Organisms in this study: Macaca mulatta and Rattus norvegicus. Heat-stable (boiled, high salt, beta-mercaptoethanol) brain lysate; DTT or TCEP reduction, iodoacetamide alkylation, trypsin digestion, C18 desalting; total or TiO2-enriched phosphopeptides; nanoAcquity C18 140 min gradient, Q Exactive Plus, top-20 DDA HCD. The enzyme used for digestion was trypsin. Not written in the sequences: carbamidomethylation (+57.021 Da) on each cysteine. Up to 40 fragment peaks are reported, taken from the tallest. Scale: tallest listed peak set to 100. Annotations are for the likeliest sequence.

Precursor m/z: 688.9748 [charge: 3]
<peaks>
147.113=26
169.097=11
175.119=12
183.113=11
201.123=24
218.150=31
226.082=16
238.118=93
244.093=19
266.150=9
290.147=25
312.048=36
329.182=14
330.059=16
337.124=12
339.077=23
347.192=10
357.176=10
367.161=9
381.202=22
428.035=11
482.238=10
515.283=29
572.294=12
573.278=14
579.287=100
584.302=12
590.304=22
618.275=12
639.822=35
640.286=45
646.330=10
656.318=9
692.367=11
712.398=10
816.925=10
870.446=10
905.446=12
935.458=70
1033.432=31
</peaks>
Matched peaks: 147.113 y1; 218.150 y2; 347.192 y3; 515.283 y5; 201.123 y2-17; 329.182 y3-18; 584.302 y6-98; 712.398 y7-98; 238.118 b3-98; 367.161 b4-98; 579.287 b11-98^2+; 656.318 p-98^3+; 169.097 int PA
Leading candidate: S(+79.97)PAEVKS(+79.97)PVTVKS(+79.97)PAEAK [favoured]; or S(+79.97)PAEVKSPVT(+79.97)VKS(+79.97)PAEAK [outside chance]
Source protein: Neurofilament heavy polypeptide (Nefh, P16884); Location: 660-677; Species: Rattus norvegicus; Neutral mass: 2063.903 Da